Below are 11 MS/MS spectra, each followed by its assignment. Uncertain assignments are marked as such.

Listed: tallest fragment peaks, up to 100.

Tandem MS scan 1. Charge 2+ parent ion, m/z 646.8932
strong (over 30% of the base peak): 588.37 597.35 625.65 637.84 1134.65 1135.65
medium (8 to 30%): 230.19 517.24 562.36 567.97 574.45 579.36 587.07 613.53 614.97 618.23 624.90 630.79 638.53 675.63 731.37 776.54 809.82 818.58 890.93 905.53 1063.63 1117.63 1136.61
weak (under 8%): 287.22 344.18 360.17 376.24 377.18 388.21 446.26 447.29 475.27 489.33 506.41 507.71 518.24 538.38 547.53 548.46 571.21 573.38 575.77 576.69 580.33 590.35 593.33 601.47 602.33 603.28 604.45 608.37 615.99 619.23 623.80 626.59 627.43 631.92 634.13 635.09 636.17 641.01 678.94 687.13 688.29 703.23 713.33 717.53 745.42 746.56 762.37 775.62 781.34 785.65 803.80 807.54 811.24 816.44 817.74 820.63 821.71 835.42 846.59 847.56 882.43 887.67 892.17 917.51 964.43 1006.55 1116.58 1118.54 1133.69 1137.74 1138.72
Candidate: (tmt)-GTETISK(tmt)V, secure, 99%
Theoretical neutral mass: 1291.7753 Da; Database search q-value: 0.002; Protein: peptidylprolyl isomerase (Fkbp3, A0A8I6AGJ8); Order not fixed by the main ion series: none
Ion assignments:
ion	m/z
y2	475.27
y3	562.36
y4	675.63
y5	776.54
y6	905.53
y7	1006.55
b1	287.22
b2	388.21
b3	517.24
b4	618.23
b5	731.37
b7²⁺	588.37
b5-H2O	713.33
a2	360.17
a3	489.33
a4	590.35
p-H2O²⁺	637.84
b3 M+1	518.24
b4 M+1	619.23

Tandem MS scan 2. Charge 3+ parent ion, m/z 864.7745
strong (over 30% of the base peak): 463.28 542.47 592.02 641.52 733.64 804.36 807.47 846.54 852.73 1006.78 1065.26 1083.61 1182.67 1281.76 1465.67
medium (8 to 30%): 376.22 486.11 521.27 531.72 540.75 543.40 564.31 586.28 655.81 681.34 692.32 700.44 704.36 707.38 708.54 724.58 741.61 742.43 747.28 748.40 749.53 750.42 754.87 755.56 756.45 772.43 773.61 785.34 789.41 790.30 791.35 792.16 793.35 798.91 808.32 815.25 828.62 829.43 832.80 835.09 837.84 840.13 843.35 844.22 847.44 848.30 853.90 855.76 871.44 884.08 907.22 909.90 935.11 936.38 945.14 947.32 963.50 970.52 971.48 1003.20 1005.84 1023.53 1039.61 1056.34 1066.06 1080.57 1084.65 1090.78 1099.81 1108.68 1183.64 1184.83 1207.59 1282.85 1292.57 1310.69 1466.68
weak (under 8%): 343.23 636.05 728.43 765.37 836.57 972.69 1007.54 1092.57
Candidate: (tmt)-TFTYEVIVVDDGSEDQTSK(tmt) picked at isotope +1, secure, 99%
Theoretical neutral mass: 2590.3056 Da; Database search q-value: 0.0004; Protein: Dolichyl-phosphate beta-glucosyltransferase (Alg5, A6JVD5); Order not fixed by the main ion series: T1-T3, Y4-E5
Ion assignments:
ion	m/z
y1	376.22
y2	463.28
y3	564.31
y4	692.32
y5	807.47
y6	936.38
y7	1023.53
y8	1080.57
y8²⁺	540.75
y10	1310.69
y10²⁺	655.81
y12²⁺	754.87
y16²⁺	1006.78
b5	871.44
b6	970.52
b7	1083.61
b7²⁺	542.47
b8	1182.67
b8²⁺	592.02
b9	1281.76
b9²⁺	641.52
b13²⁺	828.62
b17²⁺	1065.26
b18²⁺	1108.68
y5-H2O	789.41
b14-H2O²⁺	884.08
y5 M+1	808.32
b6 M+1	971.48
b7 M+1	1084.65
b8 M+1	1183.64
b9 M+1	1282.85

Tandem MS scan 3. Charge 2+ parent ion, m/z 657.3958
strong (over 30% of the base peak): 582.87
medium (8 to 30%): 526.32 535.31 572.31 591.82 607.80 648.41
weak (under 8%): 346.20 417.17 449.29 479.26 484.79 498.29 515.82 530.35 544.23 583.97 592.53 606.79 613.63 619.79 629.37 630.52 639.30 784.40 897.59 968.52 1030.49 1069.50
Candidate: (tmt)-TEPQVLATLL, probable, 90%
Theoretical neutral mass: 1312.7805 Da; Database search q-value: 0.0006; Protein: Importin 4 (Predicted), isoform CRA_b (Ipo4, A6KH24); Order not fixed by the main ion series: T1-Q4, T8-L10
Ion assignments:
ion	m/z
y3	346.20
y6	629.37
b5	784.40
b6	897.59
b7	968.52
p-H2O²⁺	648.41
y6 M+1	630.52

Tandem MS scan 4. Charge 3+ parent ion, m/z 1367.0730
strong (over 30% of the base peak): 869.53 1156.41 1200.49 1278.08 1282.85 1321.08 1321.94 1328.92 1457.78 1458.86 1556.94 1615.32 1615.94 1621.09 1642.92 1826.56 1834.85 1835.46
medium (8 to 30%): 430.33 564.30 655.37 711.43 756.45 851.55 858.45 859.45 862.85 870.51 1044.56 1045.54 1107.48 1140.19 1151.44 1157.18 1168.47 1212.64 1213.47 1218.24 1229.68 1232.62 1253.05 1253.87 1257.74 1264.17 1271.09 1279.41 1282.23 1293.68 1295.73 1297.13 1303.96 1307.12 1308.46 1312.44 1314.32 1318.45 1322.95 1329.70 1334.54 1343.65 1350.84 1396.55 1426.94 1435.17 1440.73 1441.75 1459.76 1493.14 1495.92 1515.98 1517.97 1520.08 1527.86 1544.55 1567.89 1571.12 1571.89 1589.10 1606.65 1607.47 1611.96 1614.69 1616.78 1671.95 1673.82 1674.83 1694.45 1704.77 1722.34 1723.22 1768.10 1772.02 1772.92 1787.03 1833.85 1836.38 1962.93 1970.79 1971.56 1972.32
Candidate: (tmt)-SLPQTIPLLNFN(deam)RPFMLVITDNNGQSVFFMGK(tmt) picked at isotope +1, uncertain, 60% or (tmt)-SLPQTIPLLN(deam)FNRPFMLVITDNNGQSVFFMGK(tmt) picked at isotope +1, outside chance, 20%
Ion assignments, assuming the first:
ion	m/z
y3	564.30
y4	711.43
y5	858.45
y7	1044.56
y9	1229.68
y10	1343.65
y11	1457.78
y13	1673.82
y14	1787.03
y26²⁺	1615.32
y27²⁺	1671.95
y28²⁺	1722.34
y30²⁺	1835.46
b2	430.33
b4	655.37
b5	756.45
b6	869.53
b17²⁺	1107.48
b18²⁺	1156.41
b19²⁺	1213.47
b20²⁺	1264.17
b21²⁺	1321.08
b23²⁺	1435.17
b25²⁺	1527.86
b27²⁺	1621.09
b28²⁺	1694.45
b29²⁺	1768.10
b30²⁺	1833.85
y9-NH3	1212.64
y11-NH3	1440.73
b6-H2O	851.55
b21-H2O²⁺	1312.44
b27-H2O²⁺	1611.96
y5 M+1	859.45
b6 M+1	870.51
y11-NH3 M+1	1441.75
y11 M+1	1458.86
y13 M+1	1674.83

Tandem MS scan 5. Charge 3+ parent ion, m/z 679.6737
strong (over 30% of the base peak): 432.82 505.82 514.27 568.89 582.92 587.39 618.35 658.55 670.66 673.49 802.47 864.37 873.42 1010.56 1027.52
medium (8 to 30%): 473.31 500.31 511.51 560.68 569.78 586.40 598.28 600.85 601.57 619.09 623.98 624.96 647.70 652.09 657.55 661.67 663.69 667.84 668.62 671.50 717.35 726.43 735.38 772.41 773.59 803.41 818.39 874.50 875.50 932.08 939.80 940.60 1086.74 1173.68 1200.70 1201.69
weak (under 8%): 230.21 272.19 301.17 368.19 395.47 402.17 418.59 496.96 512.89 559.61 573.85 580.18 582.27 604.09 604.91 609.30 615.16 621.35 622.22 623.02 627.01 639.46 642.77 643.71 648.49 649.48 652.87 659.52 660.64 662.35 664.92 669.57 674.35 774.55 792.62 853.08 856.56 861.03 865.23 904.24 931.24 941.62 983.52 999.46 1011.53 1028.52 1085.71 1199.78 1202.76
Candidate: (tmt)-SHGSHEYHAESIANIR, secure, 99%
Theoretical neutral mass: 2036.0027 Da; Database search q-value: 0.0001; Protein: Pyruvate kinase PKLR (Pklr, P12928); Order not fixed by the main ion series: G3-S4
Ion assignments:
ion	m/z
y4	473.31
y5	586.40
y6	673.49
y7	802.47
y8	873.42
y9	1010.56
y9²⁺	505.82
y10	1173.68
y10²⁺	587.39
y11²⁺	652.09
y14²⁺	792.62
y15²⁺	861.03
b4	598.28
b5	735.38
b5²⁺	368.19
b6	864.37
b6²⁺	432.82
b7	1027.52
b7²⁺	514.27
b8²⁺	582.92
b9²⁺	618.35
b11²⁺	726.43
b13²⁺	818.39
b14²⁺	875.50
b15²⁺	932.08
b5-H2O or b11-H2O²⁺	717.35
y6 M+1	674.35
y7 M+1	803.41
b6 M+1	865.23
y8 M+1	874.50
y9 M+1	1011.53
b7 M+1	1028.52

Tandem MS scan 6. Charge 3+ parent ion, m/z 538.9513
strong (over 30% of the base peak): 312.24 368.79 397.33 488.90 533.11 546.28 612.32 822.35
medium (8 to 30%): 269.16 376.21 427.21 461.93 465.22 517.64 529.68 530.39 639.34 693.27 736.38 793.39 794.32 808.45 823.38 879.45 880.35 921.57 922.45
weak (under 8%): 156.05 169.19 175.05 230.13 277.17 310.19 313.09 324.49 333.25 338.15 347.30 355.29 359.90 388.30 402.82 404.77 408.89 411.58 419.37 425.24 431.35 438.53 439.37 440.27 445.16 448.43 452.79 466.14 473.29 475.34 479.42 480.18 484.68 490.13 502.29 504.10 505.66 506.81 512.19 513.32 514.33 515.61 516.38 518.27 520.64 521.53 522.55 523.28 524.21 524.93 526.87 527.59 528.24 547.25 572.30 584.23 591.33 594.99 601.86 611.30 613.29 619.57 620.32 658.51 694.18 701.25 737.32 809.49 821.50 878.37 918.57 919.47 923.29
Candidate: (tmt)-TNTFEGPVLDHR, secure, 99%
Theoretical neutral mass: 1613.8365 Da; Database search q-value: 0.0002; Protein: Complement component C8 beta chain (C8b, P55314); Order not fixed by the main ion series: T1-N2, V8-L9
Ion assignments:
ion	m/z
y1	175.05
y2	312.24
y3	427.21
y5	639.34
y6	736.38
y6²⁺	368.79
y7	793.39
y7²⁺	397.33
y8²⁺	461.93
b2	445.16
b3	546.28
b4	693.27
b5	822.35
b6	879.45
b7²⁺	488.90
b3-H2O	528.24
a3	518.27
p-H2O³⁺	533.11
b3 M+1	547.25
b4 M+1	694.18
y6 M+1	737.32
y7 M+1	794.32
b5 M+1	823.38
b6 M+1	880.35

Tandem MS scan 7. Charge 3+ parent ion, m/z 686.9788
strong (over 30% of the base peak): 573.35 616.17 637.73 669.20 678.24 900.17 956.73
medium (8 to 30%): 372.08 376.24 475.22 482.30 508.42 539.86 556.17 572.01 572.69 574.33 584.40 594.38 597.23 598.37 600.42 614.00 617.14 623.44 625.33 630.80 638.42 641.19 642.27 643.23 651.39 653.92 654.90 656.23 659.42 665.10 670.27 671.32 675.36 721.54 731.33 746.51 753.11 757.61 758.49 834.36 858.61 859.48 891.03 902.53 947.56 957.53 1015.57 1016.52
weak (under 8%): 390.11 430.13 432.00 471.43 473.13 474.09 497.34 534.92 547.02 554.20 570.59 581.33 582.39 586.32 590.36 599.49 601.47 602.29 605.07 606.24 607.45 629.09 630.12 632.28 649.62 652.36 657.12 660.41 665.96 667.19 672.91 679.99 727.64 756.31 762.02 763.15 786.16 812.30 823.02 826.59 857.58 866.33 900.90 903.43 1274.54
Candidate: (tmt)-SFQELEDDLDTM(ox)ELE, probable, 85%
Theoretical neutral mass: 2057.9190 Da; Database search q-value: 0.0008; Order not fixed by the main ion series: S1-E4, E6-D7
Ion assignments:
ion	m/z
y3	390.11
y5	638.42
y7	866.33
b4	721.54
b5	834.36
b7²⁺	539.86
b8²⁺	597.23
b9²⁺	653.92
b11²⁺	762.02
b13²⁺	900.17
b14²⁺	956.73
y3-H2O	372.08
b13-H2O²⁺	891.03
b14-H2O²⁺	947.56
y6 or b11-H2O²⁺	753.11

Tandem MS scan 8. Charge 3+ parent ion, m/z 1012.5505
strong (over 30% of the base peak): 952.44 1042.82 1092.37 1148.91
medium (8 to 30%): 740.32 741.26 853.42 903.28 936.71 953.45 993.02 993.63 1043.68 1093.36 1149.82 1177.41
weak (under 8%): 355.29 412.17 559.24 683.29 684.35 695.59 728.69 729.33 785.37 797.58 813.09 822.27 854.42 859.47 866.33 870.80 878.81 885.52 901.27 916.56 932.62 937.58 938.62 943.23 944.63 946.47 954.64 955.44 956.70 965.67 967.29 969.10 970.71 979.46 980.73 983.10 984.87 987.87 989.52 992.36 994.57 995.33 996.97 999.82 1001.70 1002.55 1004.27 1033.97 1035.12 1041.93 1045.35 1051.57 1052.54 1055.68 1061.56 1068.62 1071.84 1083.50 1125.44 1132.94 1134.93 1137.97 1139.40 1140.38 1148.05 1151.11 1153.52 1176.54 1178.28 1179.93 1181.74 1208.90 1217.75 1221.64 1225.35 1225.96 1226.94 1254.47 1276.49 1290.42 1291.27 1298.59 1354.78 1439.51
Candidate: (tmt)-TIK(tmt)HELFESVNDIVVLGPEQFY, secure, 99%
Theoretical neutral mass: 3034.6421 Da; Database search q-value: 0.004; Protein: Serum paraoxonase/lactonase 3 (Pon3, Q68FP2); Order not fixed by the main ion series: T1-D12, P18-E19, F21-Y22
Ion assignments:
ion	m/z
y5	683.29
y6	740.32
y7	853.42
y8	952.44
y9	1051.57
b12²⁺	936.71
b13²⁺	993.02
b14²⁺	1042.82
b15²⁺	1092.37
b16²⁺	1148.91
b17²⁺	1177.41
b19²⁺	1290.42
b20³⁺	903.28
y5 M+1	684.35
y6 M+1	741.26
y7 M+1	854.42
y8 M+1	953.45
y9 M+1	1052.54

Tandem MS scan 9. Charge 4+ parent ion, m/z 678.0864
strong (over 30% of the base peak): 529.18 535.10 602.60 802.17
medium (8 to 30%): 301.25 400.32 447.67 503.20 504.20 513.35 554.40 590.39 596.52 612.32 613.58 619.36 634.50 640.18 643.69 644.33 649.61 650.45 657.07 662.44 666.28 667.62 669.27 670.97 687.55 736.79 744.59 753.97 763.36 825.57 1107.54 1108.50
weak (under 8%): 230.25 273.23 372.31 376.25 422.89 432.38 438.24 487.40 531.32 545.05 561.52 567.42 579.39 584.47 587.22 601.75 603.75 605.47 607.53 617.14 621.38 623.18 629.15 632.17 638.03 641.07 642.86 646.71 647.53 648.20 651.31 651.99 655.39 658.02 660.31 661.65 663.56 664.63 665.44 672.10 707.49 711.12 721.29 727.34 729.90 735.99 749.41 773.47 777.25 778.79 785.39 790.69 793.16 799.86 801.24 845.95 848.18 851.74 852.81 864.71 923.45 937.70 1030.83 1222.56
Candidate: (tmt)-GK(tmt)EAPFN(deam)HFDPSC(cam)LFPAC(cam)R, probable, 90%
Theoretical neutral mass: 2708.3245 Da; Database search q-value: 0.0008; Protein: Carbonic anhydrase 3 (Ca3, P14141); Order not fixed by the main ion series: G1-K2, A4-N7, P11-S12, P16-R19
Ion assignments:
ion	m/z
y4	503.20
y6	763.36
y7	923.45
y9	1107.54
y9²⁺	554.40
y10	1222.56
y12²⁺	753.97
b2	644.33
b3	773.47
b7²⁺	602.60
b8²⁺	670.97
b9²⁺	744.59
b10²⁺	802.17
b10³⁺	535.10
b12³⁺	596.52
b14³⁺	687.55
b15³⁺	736.79
b10-H2O³⁺	529.18
y14³⁺ or b12-H2O³⁺	590.39
y4 M+1	504.20
y9 M+1	1108.50

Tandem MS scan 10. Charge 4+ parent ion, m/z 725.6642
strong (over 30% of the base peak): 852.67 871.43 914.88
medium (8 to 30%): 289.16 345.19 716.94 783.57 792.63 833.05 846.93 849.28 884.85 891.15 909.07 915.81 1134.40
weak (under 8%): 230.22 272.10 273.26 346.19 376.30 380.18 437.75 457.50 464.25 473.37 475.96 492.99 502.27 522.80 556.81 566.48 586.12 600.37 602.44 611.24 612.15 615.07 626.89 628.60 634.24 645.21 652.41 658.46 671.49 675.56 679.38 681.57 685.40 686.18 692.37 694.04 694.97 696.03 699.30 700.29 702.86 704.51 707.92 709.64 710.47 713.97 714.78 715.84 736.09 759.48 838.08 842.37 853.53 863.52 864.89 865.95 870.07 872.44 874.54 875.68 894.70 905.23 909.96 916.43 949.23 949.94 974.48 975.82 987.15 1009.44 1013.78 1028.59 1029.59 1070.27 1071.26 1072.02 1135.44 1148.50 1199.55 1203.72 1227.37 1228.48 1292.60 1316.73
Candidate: (tmt)-N(deam)GK(tmt)PAGQGSITILAEEIK(tmt)DNR, secure, 98%
Theoretical neutral mass: 2898.6383 Da; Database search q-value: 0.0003; Protein: Copine 3 (Cpne3, D3ZLA3); Order not fixed by the main ion series: G2-K3, P4-I12, I17-K18, N20-R21
Ion assignments:
ion	m/z
y2	289.16
y5	874.54
y8	1203.72
y9	1316.73
y20³⁺	852.67
b1	345.19
b3	759.48
b12²⁺	792.63
b13²⁺	849.28
b14²⁺	884.85
b18³⁺	833.05
b19³⁺	871.43
b12-H2O²⁺	783.57
y20-H2O³⁺ or y20-NH3³⁺	846.93

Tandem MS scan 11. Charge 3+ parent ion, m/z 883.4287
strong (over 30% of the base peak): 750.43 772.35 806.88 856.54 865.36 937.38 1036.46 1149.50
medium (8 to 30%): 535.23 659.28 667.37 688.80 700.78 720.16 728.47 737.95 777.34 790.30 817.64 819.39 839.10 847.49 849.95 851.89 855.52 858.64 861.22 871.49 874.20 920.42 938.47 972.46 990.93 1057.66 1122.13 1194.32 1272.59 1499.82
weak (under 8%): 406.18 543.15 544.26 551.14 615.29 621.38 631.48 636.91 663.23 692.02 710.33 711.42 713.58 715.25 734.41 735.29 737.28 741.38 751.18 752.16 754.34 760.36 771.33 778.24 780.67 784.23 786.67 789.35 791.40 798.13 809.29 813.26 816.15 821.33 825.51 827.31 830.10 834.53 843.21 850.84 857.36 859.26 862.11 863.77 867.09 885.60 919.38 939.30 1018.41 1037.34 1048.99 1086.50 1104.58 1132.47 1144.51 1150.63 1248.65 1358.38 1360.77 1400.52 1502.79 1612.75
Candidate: (tmt)-GEQDLISN(deam)GQQVLVC(cam)NQEGSSR, probable, 90%
Theoretical neutral mass: 2647.2711 Da; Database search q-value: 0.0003; Order not fixed by the main ion series: G1-D4, N8-G9, G19-S20, S21-R22
Ion assignments:
ion	m/z
y4	406.18
y5	535.23
y6	663.23
y7	777.34
y8	937.38
y9	1036.46
y10	1149.50
y11	1248.65
y12²⁺	688.80
y15²⁺	839.10
b4	659.28
b5	772.35
b6	885.60
b7	972.46
b9	1144.51
b10	1272.59
b11²⁺	700.78
b12	1499.82
b12²⁺	750.43
b13	1612.75
b13²⁺	806.88
b14²⁺	856.54
b17²⁺	1057.66
b18²⁺	1122.13
b20²⁺	1194.32
y8-H2O	919.38
y8-NH3	920.42
y9-H2O	1018.41
y10-NH3	1132.47
b5-H2O	754.34
b14-H2O²⁺	847.49
y7 M+1	778.24
y8 M+1	938.47
y9 M+1	1037.34

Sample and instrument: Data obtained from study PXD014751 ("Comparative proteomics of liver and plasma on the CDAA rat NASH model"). The sample under study is from Rattus norvegicus. Recorded for this sample: strain: Han Wistar (RjHan:WI); time: 12 weeks on diet; diet: CDAA and CSAA animals mixed in one TMT plex. Peptides were generated by digestion with trypsin. Which instrument and fragmentation? Orbitrap Fusion Lumos and CID. Low-resolution MS/MS; allow 0.5 m/z on fragment masses.